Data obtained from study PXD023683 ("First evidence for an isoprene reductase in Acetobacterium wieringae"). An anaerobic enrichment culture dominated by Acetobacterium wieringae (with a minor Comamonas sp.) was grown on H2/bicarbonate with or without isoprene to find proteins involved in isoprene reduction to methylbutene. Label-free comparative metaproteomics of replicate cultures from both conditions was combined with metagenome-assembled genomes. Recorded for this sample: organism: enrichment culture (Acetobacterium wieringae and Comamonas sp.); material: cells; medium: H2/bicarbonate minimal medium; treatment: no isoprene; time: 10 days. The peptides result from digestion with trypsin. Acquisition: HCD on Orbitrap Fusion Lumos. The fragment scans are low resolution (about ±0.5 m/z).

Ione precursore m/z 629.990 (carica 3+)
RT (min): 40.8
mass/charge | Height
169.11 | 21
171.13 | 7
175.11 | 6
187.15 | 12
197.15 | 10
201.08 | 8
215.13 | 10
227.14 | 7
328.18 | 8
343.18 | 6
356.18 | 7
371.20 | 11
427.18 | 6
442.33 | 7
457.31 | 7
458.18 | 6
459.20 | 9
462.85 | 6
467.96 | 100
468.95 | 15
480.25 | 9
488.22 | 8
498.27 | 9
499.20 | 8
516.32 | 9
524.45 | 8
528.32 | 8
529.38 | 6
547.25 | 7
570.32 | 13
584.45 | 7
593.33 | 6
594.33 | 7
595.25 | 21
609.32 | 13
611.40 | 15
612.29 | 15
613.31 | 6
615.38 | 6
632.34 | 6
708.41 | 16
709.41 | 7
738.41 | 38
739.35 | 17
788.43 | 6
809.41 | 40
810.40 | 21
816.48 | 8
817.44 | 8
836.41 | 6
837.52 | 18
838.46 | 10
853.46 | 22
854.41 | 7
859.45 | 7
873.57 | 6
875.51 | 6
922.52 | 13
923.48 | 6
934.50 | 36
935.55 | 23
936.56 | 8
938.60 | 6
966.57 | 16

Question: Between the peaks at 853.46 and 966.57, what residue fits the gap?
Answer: Between the peaks lies a gap of 113.11, matching leucine or isoleucine (L/I), for which the residue mass is 113.08.

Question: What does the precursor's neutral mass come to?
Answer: Subtract 1.00728 from the m/z and multiply the result by 3: 1886.948 Da.

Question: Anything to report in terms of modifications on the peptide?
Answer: No.

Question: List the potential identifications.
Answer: TPEELPEGLITIDDFAK [confident]

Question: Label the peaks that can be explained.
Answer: 480.25 = y4; 595.25 = y5 +D; 708.41 = y6 +I; 809.41 = y7 +T; 922.52 = y8 +I; 611.40 = y11²⁺ +EGL; 328.18 = b3 +TPE; 457.31 = b4 +E; 570.32 = b5 +L; 853.46 = b8 +PEG; 966.57 = b9 +L; 201.08 = y2-NH3; 171.13 = a2; 709.41 = y6 iso1; 810.40 = y7 iso1; 854.41 = b8 iso1; 923.48 = y8 iso1

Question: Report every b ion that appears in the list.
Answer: b3, b4, b5, b8 and b9.

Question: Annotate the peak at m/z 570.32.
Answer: At m/z 570.32 the ion is b5, which denotes the first 5 residues (TPEEL), charge 1+.